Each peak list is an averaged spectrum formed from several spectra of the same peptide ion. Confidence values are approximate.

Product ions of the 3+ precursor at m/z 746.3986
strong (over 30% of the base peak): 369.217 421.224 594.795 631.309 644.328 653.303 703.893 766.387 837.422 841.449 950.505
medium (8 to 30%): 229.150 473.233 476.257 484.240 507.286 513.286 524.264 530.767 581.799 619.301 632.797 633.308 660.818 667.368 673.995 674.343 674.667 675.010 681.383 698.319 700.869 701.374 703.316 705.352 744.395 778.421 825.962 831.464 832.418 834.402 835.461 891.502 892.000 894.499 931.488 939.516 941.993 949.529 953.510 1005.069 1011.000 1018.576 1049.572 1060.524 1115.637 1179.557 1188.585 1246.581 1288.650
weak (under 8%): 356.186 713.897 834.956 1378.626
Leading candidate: NLQPHEIVEQVLAIEETFK, confident, 99%
Modifications: none
Formula: C101H161N25O32
Intensity explained: 44%
Cleavages seen: 10 of 18
Order not fixed by the main ion series: N1-Q3, P4-I7, E16-K19
Matched peaks: b3 356.186, int(LQPH) 476.257, y4 524.264, b9++ 530.767, b10++ 594.795, b11++ 644.328, y5 653.303, b12++ 700.869, b12++ isotope 701.374, int(PHEIVE) 705.352, y6 766.387, b7 832.418, y7 837.422, b8 931.488, y8 950.505, y9 1049.572, b9 1060.524, b10 1188.585, y11-H2O 1288.650

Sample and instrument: The sample material stems from Zea mays. The method of fragmentation was CID.